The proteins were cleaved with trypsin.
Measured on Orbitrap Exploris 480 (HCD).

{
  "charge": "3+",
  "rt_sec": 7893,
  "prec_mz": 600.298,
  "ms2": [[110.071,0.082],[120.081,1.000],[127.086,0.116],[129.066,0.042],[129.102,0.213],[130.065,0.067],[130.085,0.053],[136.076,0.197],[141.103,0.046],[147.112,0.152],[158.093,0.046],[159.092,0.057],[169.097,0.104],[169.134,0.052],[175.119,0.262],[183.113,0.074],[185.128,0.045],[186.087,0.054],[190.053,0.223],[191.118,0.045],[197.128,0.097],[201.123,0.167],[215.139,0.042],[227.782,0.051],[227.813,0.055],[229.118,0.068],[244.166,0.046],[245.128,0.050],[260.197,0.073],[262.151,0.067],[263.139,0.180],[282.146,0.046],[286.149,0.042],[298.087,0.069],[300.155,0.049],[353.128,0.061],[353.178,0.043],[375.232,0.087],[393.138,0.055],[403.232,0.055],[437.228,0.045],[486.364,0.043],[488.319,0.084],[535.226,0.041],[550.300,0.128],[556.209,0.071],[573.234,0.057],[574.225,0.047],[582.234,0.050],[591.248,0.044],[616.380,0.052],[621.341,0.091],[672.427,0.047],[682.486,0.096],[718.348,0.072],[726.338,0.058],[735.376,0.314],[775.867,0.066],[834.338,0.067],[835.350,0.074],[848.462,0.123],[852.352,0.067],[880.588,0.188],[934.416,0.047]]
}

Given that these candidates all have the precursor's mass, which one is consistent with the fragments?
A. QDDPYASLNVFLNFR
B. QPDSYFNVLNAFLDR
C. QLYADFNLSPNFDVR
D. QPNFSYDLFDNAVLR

Candidate B, QPDSYFNVLNAFLDR. Looking at matched b and y ions, we get 1 for A, 8 for B, 1 for C and 2 for D.

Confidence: 0.99
Annotated peaks:
120.081 imm F
735.376 y6
175.119 y1
136.076 imm Y
201.123 internal LD-CO
550.300 y4
848.462 y7
621.341 y5
718.348 y6-NH3
229.118 internal LD
834.338 b7-H2O
852.352 b7
573.234 b5-H2O
403.232 y3
186.087 internal NA
574.225 b5-NH3
158.093 y1-NH3
591.248 b5